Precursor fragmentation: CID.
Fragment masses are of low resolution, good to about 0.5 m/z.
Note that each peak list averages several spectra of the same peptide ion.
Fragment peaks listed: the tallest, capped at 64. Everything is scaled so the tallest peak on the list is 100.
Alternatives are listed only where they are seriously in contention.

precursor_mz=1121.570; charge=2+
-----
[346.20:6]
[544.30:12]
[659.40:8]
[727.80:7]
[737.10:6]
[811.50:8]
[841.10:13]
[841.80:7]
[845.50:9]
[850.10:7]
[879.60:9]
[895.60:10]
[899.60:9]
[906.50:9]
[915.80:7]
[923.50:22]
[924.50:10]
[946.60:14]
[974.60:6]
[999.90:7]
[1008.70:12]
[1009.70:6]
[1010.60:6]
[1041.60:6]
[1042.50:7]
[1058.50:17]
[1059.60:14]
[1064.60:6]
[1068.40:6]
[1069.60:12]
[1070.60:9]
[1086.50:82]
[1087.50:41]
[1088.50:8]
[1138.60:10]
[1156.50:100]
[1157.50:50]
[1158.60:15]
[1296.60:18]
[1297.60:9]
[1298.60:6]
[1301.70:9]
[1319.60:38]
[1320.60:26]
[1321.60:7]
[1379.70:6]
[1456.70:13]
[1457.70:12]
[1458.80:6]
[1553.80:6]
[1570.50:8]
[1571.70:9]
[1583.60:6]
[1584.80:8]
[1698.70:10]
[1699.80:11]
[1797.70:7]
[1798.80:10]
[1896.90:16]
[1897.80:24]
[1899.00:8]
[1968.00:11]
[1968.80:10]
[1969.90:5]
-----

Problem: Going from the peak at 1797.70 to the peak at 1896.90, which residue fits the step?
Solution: Between the peaks lies a gap of 99.20, matching valine (V), for which the residue mass is 99.07.

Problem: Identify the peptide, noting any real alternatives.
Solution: LLWMQNHYPLTGEDVVAQK (99%)

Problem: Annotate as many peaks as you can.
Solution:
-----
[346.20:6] [y3]
[544.30:12] [b4 or y5]
[659.40:8] [y6]
[727.80:7] [b12^2+]
[737.10:6] [?]
[811.50:8] [?]
[841.10:13] [y15-H2O^2+ or b14-H2O^2+]
[841.80:7] [?]
[845.50:9] [y8]
[850.10:7] [?]
[879.60:9] [?]
[895.60:10] [?]
[899.60:9] [b15^2+]
[906.50:9] [b7-NH3 or y16-H2O^2+]
[915.80:7] [?]
[923.50:22] [b7]
[924.50:10] [b7 M+1]
[946.60:14] [y9]
[974.60:6] [?]
[999.90:7] [?]
[1008.70:12] [y17^2+]
[1009.70:6] [?]
[1010.60:6] [?]
[1041.60:6] [y10-H2O]
[1042.50:7] [y10-NH3]
[1058.50:17] [a8]
[1059.60:14] [?]
[1064.60:6] [?]
[1068.40:6] [b8-H2O]
[1069.60:12] [b8-NH3]
[1070.60:9] [b8-NH3 M+1]
[1086.50:82] [b8]
[1087.50:41] [b8 M+1]
[1088.50:8] [?]
[1138.60:10] [y11-H2O]
[1156.50:100] [y11]
[1157.50:50] [y11 M+1]
[1158.60:15] [?]
[1296.60:18] [b10]
[1297.60:9] [b10 M+1]
[1298.60:6] [?]
[1301.70:9] [y12-H2O]
[1319.60:38] [y12]
[1320.60:26] [y12 M+1]
[1321.60:7] [?]
[1379.70:6] [b11-H2O]
[1456.70:13] [y13]
[1457.70:12] [y13 M+1]
[1458.80:6] [?]
[1553.80:6] [y14-NH3]
[1570.50:8] [?]
[1571.70:9] [?]
[1583.60:6] [b13]
[1584.80:8] [?]
[1698.70:10] [b14 or y15]
[1699.80:11] [?]
[1797.70:7] [b15]
[1798.80:10] [b15 M+1]
[1896.90:16] [b16]
[1897.80:24] [?]
[1899.00:8] [?]
[1968.00:11] [b17]
[1968.80:10] [b17 M+1]
[1969.90:5] [?]
-----